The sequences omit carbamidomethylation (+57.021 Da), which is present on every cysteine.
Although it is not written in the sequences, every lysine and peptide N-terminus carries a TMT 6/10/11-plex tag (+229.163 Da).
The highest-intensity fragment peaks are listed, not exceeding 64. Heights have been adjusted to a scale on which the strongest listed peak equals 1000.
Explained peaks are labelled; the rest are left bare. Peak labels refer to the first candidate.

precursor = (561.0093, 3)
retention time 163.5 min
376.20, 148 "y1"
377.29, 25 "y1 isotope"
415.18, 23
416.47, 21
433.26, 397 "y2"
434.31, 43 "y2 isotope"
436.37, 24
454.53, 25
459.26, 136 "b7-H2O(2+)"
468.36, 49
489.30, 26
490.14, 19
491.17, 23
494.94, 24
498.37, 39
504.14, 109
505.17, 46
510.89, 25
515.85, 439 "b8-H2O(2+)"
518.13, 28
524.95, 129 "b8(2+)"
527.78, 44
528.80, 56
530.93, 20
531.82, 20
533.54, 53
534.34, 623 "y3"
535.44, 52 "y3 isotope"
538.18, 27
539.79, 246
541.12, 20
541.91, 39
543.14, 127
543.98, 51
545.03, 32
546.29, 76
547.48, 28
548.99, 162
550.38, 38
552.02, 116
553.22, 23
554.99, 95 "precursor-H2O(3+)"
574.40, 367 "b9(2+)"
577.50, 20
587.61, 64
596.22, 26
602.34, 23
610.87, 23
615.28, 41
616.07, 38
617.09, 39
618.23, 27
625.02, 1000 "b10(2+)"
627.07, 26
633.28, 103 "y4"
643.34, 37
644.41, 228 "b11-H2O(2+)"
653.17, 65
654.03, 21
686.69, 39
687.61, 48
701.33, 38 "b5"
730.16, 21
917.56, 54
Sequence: AVMGIFSLVTGK
Certainty: 0.99
Theoretical neutral mass: 1680.0050 Da; Mass error: +0.6 ppm; Protein: Glutamine-dependent NAD(+) synthetase (NADSYN1, Q6IA69); Residues: 453-464; Observed mass: 1680.006 Da

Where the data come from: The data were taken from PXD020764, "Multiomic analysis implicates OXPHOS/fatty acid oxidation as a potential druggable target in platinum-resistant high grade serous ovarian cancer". organism=Homo sapiens. enzyme=trypsin. Instrument: Orbitrap Fusion (fragmentation by CID). Low-resolution MS/MS; allow 0.5 m/z on fragment masses.